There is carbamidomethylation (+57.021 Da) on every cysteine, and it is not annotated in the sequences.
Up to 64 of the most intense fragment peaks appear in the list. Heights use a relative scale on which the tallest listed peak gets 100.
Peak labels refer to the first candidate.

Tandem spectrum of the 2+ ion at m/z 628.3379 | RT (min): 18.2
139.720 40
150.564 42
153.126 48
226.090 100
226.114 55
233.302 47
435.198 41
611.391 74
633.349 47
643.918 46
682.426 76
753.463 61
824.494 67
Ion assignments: y6 = 611.39, y7 = 682.43, y8 = 753.46, y9 = 824.49
Best hit: TENSAAAPAAKPK - 90%
Mods: none
Monoisotopic mass: 1254.6568 Da
Error: +3.5 ppm
Bonds covered: 4 of 12
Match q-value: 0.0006
Protein's organism: Pogona vitticeps
Measured neutral mass: 1254.661 Da

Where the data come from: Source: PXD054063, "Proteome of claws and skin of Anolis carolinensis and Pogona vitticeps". Species listed for the study: Anolis carolinensis and Pogona vitticeps. Digestion: trypsin. Instrument used: Orbitrap Exploris 480. Fragmentation used: HCD.